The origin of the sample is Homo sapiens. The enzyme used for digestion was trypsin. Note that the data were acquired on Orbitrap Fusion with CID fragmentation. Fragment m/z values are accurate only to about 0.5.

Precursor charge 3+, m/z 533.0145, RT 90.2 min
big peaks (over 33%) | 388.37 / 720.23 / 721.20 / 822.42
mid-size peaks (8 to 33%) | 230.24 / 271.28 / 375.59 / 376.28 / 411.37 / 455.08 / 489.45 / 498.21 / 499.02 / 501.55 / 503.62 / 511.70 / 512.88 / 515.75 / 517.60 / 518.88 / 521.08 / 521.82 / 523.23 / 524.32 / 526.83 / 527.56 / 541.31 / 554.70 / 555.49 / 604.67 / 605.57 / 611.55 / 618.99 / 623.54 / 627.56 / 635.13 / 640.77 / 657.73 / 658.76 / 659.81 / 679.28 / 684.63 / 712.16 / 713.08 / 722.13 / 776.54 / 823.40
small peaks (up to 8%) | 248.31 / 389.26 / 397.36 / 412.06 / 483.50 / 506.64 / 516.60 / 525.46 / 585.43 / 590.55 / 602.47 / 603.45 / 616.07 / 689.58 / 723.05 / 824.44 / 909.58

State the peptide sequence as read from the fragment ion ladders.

For the precursor at m/z 533.0145 in charge state 3+, the neutral mass is 1596.022 Da.

The y series goes from the C-terminus, and its starting value is water plus a proton (19.018):
y1 376.28: +357.26 = K(+229.16)
y2 489.45: +113.17 = L/I
y3 602.47: +113.02 = L/I
y4 689.58: +87.11 = S
y5 776.54: +86.96 = S
What remains between the final y ion and the whole peptide (MH+)? 820.49 = an unread stretch

Together the steps give (820.49 Da)SSLLK[TMT6plex], with each open stretch written as its mass. Read L as L or I.

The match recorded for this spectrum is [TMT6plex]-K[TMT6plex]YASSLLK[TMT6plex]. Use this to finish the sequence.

[TMT6plex]-K[TMT6plex]YA weighs 820.521, for the gap of 820.49.
The whole peptide comes to 1596.022 Da, against 1596.022 measured.

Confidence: almost certain
Peak identities:
376.28 y1
388.37 y5++
411.37 b3++
455.08 b4++
489.45 y2
585.43 y3-NH3
602.47 y3
611.55 b7++
689.58 y4
776.54 y5